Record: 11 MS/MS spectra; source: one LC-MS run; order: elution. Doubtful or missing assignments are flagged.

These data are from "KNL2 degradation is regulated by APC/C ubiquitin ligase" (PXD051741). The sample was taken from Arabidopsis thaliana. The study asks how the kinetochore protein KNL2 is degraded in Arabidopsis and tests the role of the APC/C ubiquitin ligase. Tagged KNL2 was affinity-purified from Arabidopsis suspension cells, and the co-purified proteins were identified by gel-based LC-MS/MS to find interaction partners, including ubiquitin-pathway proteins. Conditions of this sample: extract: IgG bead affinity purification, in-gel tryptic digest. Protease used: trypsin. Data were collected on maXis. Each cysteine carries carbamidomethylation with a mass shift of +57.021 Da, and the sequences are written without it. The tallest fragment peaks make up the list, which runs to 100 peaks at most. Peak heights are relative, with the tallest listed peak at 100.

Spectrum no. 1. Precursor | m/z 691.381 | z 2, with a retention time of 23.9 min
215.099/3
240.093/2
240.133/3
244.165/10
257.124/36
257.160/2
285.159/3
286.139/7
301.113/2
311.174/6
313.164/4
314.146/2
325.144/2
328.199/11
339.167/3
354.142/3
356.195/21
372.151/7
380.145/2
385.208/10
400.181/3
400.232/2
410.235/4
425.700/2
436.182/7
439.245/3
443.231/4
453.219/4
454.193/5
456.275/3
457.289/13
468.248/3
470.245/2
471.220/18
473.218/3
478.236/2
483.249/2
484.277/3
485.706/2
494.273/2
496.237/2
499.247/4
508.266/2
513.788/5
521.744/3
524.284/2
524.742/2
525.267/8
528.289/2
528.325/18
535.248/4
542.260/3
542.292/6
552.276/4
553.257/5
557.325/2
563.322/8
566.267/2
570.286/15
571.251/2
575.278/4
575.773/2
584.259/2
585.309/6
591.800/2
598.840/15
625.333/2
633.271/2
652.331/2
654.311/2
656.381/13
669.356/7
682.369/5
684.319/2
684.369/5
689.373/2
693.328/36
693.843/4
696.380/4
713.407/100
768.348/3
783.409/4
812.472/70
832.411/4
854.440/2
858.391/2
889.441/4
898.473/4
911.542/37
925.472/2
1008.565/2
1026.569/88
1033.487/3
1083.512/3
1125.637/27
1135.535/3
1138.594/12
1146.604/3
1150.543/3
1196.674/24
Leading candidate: GQAVDVVGQAGRPK
Match confidence: very high, 99%
Order not shown by the fragments: G1-Q2, G11-R12, P13-K14
Ion assignments: 244.165: y2; 257.124: b3; 286.139: internal-AVD; 314.146: internal-GQAG; 328.199: a4; 339.167: b4-NH3; 356.195: b4; 385.208: internal-AVDV; 454.193: b5-NH3; 456.275: y9 2+; 457.289: y4; 471.220: b5; 513.788: y10 2+; 528.325: y5; 542.292: a6; 552.276: b6-H2O; 553.257: b6-NH3; 563.322: y11 2+; 570.286: b6; 598.840: y12 2+; 652.331: b7-NH3; 656.381: y6; 669.356: b7; 682.369: prec-H2O 2+; 696.380: y7-NH3; 713.407: y7; 812.472: y8; 854.440: b9; 911.542: y9; 925.472: b10; 1008.565: y10-H2O; 1026.569: y10; 1125.637: y11; 1138.594: b12; 1196.674: y12

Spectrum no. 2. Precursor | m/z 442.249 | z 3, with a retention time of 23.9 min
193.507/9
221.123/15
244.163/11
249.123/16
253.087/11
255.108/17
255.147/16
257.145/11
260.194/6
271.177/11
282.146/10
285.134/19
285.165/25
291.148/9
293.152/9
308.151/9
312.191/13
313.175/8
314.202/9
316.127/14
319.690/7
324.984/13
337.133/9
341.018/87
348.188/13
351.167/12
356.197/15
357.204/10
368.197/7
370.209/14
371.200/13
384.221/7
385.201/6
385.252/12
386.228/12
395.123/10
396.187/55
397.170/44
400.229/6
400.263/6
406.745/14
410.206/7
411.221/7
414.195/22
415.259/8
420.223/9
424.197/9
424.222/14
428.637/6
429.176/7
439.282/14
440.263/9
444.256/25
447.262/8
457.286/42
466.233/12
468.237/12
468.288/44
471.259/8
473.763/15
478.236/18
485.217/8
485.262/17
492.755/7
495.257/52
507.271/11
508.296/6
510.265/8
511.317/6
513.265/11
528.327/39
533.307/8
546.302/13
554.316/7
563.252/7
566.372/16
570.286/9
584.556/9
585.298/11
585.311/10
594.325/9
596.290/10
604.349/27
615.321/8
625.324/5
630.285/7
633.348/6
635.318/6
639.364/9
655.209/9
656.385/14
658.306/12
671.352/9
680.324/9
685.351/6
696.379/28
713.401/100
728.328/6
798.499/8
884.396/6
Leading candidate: QAVDVVGQAGRPK
Match confidence: very high, 99%
Order not shown by the fragments: Q1-D4, P12-K13
Ion assignments: 244.163: y2; 271.177: a3; 282.146: b3-NH3; 285.165: internal-AGR; 357.204: y7 2+; 384.221: internal-VVGQ; 396.187: b4-H2O; 397.170: b4-NH3; 400.263: y3; 406.745: y8 2+; 414.195: b4; 440.263: y4-NH3; 457.286: y4; 495.257: b5-H2O; 513.265: b5; 528.327: y5; 554.316: y11-H2O 2+; 594.325: b6-H2O; 639.364: y6-NH3; 656.385: y6; 696.379: y7-NH3; 713.401: y7

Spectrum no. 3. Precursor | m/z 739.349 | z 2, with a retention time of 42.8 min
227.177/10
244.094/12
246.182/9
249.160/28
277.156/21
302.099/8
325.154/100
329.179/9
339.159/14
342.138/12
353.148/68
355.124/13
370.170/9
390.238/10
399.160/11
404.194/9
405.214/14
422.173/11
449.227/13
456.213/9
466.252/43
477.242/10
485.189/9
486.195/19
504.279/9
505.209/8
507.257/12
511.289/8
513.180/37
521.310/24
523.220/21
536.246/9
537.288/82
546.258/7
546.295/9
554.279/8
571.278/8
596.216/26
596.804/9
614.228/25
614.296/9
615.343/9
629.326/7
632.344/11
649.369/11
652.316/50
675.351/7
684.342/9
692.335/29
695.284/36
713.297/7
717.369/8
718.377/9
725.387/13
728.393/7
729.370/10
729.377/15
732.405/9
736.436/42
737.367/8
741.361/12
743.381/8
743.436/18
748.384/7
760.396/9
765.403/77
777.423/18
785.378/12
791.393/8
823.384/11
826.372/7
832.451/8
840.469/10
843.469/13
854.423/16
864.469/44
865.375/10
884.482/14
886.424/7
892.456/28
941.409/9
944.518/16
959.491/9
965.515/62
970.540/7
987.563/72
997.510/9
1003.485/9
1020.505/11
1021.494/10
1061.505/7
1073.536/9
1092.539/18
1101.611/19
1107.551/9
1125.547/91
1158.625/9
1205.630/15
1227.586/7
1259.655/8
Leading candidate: [Delta:H(2)C(2)]-YYCTVIDAPGHR
Match confidence: high, 85%
Alternative assignments: another sequence or form [very low, 15%]
Order not shown by the fragments: Y1-Y2, P9-R12
Ion assignments: 325.154: a2; 353.148: b2; 449.227: y4-NH3; 466.252: y4; 485.189: a3; 513.180: b3; 537.288: y5; 596.216: b4-H2O; 614.228: b4; 652.316: y6; 695.284: b5-H2O; 713.297: b5; 765.403: y7; 826.372: b6; 864.469: y8; 941.409: b7; 965.515: y9; 1125.547: y10

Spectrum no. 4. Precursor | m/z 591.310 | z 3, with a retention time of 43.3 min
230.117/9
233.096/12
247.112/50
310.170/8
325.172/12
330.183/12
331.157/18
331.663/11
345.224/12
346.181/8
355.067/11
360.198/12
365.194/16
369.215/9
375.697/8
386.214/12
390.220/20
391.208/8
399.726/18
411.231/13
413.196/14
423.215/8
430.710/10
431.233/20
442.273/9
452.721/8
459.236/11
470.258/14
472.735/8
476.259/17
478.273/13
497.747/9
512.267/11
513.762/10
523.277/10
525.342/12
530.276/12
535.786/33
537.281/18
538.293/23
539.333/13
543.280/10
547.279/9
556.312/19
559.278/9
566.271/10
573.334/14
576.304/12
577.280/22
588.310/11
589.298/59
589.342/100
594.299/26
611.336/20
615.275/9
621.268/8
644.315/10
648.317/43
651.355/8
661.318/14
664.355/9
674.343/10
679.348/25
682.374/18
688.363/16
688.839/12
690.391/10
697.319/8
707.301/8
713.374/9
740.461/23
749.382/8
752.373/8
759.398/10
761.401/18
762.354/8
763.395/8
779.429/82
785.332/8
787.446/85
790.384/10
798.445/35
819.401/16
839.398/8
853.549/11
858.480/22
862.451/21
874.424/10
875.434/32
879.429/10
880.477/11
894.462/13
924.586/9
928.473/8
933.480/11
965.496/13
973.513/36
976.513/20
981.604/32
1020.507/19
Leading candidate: HNLISNASATIASLDDK picked at isotope +2
Match confidence: very high, 99%
Order not shown by the fragments: H1-L3, S5-N6, S13-K17
Ion assignments: 331.663: b6-NH3 2+; 365.194: b3; 375.697: b7 2+; 423.215: y8-NH3 2+; 478.273: b4; 537.281: y11-H2O 2+; 559.278: y5-H2O; 577.280: y5; 588.310: b12-H2O 2+; 594.299: y12-H2O 2+; 648.317: y6; 651.355: a6; 679.348: b6; 688.363: b14-H2O 2+; 761.401: y7; 819.401: b8-H2O; 862.451: y8; 933.480: y9; 1020.507: y10

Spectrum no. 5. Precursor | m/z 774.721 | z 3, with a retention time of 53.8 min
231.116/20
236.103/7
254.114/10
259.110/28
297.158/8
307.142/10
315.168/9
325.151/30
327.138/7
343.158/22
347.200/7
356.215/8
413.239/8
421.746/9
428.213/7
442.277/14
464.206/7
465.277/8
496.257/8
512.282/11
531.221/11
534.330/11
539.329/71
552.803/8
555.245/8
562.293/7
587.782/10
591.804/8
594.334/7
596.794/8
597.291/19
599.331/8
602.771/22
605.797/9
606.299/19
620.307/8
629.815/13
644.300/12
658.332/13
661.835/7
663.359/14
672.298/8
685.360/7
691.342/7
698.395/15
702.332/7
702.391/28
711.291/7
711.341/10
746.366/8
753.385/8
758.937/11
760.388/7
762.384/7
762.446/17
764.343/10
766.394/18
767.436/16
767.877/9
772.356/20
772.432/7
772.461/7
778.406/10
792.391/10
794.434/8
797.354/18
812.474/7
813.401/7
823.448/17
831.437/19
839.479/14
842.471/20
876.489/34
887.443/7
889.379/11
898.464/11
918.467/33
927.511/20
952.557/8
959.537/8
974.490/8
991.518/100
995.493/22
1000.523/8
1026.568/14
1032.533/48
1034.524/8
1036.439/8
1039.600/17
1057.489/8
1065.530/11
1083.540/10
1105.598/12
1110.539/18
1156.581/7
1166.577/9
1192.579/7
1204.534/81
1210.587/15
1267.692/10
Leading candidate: [Delta:H(2)C(2)]-MTPTKPM[Oxidation]VVETFSEYPPLGR
Match confidence: low, 40%
Alternative assignments: another sequence or form [low, 60%]
Ion assignments: 231.116: a2; 259.110: b2; 442.277: y4; 539.329: y5; 620.307: b11-H2O 2+; 685.360: y6-NH3; 702.391: y6; 746.366: b13 2+; 753.385: prec-CH4SO 3+; 831.437: y7; 918.467: y8; 1000.523: y18-CH4SO 2+; 1032.533: y18 2+; 1065.530: y9; 1156.581: b10; 1166.577: y10

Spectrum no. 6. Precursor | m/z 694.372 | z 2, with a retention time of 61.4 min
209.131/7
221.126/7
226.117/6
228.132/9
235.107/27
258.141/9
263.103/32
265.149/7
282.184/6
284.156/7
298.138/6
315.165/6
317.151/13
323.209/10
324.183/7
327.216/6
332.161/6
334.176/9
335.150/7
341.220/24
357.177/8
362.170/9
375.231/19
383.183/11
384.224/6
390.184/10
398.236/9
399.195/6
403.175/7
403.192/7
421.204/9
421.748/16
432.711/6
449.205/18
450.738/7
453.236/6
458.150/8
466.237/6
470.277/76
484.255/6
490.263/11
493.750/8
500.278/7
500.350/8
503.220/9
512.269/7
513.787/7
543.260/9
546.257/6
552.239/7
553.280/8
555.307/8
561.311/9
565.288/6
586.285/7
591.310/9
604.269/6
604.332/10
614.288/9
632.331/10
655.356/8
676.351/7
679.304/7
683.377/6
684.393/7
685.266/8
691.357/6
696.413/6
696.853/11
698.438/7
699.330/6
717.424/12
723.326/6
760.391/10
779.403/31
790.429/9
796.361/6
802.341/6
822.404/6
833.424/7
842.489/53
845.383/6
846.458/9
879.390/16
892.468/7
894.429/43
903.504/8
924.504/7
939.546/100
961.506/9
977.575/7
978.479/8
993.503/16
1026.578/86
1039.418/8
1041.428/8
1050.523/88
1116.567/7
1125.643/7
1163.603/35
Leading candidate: N[Deamidated]FVSPPNMIVIR
Match confidence: low, 50%
Alternative assignments: another sequence or form [low, 50%]
Ion assignments: 235.107: a2; 263.103: b2; 334.176: a3; 362.170: b3; 421.748: y7 2+; 449.205: b4; 470.277: y8 2+; 500.350: y4; 513.787: y9 2+; 546.257: b5; 553.280: internal-PPNMI; 842.489: y7; 939.546: y8; 1026.578: y9; 1125.643: y10

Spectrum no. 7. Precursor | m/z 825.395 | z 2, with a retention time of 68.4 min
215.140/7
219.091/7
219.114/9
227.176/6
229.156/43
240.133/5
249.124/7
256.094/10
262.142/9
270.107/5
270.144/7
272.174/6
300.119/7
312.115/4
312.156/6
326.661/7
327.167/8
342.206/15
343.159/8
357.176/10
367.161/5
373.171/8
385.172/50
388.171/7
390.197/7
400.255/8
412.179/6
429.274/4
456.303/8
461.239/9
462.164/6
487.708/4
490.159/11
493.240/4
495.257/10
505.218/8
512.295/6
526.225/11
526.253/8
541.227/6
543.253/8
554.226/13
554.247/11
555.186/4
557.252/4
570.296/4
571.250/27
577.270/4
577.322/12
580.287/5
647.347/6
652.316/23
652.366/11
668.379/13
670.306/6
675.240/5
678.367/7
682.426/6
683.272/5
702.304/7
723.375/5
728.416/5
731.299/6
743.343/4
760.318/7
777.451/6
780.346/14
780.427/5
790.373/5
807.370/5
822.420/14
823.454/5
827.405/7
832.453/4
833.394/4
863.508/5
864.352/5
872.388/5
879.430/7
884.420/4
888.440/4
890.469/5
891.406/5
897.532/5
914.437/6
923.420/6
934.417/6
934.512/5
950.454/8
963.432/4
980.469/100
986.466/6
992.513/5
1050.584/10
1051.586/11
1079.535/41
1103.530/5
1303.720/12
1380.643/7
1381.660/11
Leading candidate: [Acetyl]-INDWVSLQENFDK
Match confidence: moderate, 80%
Alternative assignments: another sequence or form [very low, 20%]
Ion assignments: 262.142: y2; 270.144: b2; 357.176: a3; 367.161: b3-H2O; 385.172: b3; 543.253: a4; 554.226: b4-NH3; 571.250: b4; 652.316: b5-H2O; 780.346: y6; 963.432: y8-NH3; 980.469: y8; 1079.535: y9; 1380.643: y11

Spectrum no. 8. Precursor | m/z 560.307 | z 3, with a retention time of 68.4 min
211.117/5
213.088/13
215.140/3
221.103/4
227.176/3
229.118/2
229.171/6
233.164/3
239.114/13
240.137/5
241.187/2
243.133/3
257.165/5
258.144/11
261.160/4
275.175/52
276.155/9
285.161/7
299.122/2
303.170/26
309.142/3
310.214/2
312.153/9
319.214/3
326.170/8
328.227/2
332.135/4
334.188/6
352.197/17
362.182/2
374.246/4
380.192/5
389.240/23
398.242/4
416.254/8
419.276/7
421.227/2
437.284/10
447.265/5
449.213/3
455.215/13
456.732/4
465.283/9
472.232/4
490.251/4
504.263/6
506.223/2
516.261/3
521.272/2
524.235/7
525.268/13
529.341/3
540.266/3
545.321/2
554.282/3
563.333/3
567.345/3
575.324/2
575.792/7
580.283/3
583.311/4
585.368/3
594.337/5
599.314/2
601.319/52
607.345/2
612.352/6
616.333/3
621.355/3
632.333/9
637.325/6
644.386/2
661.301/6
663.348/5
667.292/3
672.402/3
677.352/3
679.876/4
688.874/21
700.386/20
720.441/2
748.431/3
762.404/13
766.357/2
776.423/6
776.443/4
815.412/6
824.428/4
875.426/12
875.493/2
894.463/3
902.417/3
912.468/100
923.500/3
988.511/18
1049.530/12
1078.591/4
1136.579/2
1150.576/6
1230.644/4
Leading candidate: [Acetyl]-LFLLTHPDVPDIEK
Match confidence: moderate, 80%
Alternative assignments: another sequence or form [very low, 20%]
Ion assignments: 211.117: internal-TH-CO; 213.088: internal-PD; 215.140: internal-LT; 221.103: internal-TH-H2O; 227.176: internal-LL; 229.118: internal-DI; 233.164: internal-FL-CO; 239.114: internal-TH; 243.133: internal-IE; 258.144: y2-H2O; 261.160: internal-FL; 275.175: a2; 276.155: y2; 285.161: b2-H2O; 303.170: b2; 312.153: internal-PDV; 326.170: internal-PDI; 334.188: internal-LTH-H2O; 352.197: internal-LTH; 374.246: internal-FLL; 389.240: y3; 398.242: b3-H2O; 416.254: b3; 449.213: internal-HPDV; 455.215: internal-PDIE; 456.732: y8 2+; 465.283: internal-LLTH; 504.263: y4; 516.261: y9-H2O 2+; 524.235: internal-PDVPD; 525.268: y9 2+; 529.341: b4; 575.792: y10 2+; 583.311: y5-H2O; 601.319: y5; 632.333: y11 2+; 679.876: y12-H2O 2+; 688.874: y12 2+; 700.386: y6; 762.404: y13 2+; 815.412: y7; 894.463: y8-H2O; 912.468: y8; 1049.530: y9; 1078.591: b9; 1150.576: y10

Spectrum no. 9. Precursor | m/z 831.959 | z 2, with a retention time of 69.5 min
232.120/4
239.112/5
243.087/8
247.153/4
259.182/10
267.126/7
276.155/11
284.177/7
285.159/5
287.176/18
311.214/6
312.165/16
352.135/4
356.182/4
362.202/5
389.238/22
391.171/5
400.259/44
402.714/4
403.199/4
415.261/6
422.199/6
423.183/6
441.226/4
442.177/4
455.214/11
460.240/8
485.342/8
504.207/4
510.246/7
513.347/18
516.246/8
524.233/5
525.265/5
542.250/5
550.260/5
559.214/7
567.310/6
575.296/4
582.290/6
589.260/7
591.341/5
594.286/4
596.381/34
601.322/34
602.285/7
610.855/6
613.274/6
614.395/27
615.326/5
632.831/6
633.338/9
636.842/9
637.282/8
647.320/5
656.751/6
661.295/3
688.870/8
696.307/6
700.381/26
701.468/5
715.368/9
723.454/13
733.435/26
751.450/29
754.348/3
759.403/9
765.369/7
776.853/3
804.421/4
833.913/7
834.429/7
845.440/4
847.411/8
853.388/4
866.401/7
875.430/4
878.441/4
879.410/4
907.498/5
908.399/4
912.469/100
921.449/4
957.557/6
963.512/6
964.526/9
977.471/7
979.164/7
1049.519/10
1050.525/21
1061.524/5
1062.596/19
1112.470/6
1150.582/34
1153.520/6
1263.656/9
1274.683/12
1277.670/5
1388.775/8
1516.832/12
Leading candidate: [Delta:H(2)C(2)]-LFLLTHPDVPDIEK
Match confidence: high, 85%
Alternative assignments: another sequence or form [very low, 15%]
Order not shown by the fragments: L1-F2, P7-D8, P10-D11
Ion assignments: 239.112: internal-TH; 259.182: a2; 276.155: y2; 287.176: b2; 389.238: y3; 400.259: b3; 455.214: internal-PDIE; 513.347: b4; 524.233: internal-PDVPD; 525.265: y9 2+; 596.381: b5-H2O; 601.322: y5; 614.395: b5; 688.870: y12 2+; 700.381: y6; 723.454: a6; 733.435: b6-H2O; 751.450: b6; 912.469: y8; 963.512: b8; 1049.519: y9; 1062.596: b9; 1150.582: y10; 1263.656: y11; 1274.683: b11; 1516.832: b13

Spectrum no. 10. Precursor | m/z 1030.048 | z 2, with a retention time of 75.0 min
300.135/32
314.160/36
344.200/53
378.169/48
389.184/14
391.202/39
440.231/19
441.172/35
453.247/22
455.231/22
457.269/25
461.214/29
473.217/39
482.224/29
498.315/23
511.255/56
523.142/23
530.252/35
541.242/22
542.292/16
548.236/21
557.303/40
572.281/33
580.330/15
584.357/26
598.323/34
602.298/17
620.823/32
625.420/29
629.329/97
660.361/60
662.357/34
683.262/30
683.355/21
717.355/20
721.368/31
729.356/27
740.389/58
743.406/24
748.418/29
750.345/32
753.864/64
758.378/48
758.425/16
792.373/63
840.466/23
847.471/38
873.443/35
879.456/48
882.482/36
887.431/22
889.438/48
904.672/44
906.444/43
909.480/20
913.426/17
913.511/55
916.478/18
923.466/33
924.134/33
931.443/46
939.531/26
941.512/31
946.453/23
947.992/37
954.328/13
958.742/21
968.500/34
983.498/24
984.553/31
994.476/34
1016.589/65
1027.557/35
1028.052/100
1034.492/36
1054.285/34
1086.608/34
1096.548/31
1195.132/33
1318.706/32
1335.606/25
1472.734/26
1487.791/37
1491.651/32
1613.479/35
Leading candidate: [Delta:H(2)C(2)]-FGIVEGLMTTVHSITATQK
Match confidence: low, 40%
Alternative assignments: another sequence or form [low, 60%]
Ion assignments: 344.200: b3; 629.329: b6; 748.418: y7; 873.443: b8; 947.992: b18-H2O 2+; 984.553: y9; 1487.791: y14

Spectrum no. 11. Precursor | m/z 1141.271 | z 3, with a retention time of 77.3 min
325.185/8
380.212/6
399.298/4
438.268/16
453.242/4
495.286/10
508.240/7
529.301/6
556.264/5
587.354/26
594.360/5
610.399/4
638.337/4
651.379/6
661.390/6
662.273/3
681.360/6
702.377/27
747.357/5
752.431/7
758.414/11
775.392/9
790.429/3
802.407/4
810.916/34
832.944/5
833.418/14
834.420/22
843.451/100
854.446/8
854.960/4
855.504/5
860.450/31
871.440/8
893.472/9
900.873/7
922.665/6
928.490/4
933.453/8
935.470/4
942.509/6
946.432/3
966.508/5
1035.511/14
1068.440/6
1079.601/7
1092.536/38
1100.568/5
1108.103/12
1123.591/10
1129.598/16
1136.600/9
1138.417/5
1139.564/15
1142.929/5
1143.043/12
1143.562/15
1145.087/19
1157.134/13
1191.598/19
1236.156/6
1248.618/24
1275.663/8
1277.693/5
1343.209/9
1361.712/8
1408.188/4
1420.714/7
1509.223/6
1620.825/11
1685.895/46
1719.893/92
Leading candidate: IISLYAEQNELQFAVP[Oxidation]GGLIGVGTTMDPTLTR picked at isotope +1
Match confidence: moderate, 70%
Alternative assignments: another sequence or form [very low, 30%]
Ion assignments: 587.354: y5; 661.390: b6; 681.360: y13 2+; 702.377: y6; 790.429: b7; 833.418: y7; 834.420: y7 M+1; 1035.511: y9; 1092.536: y10; 1143.562: b10-H2O; 1191.598: y11; 1248.618: y12; 1361.712: y13; 1620.825: b14; 1719.893: b15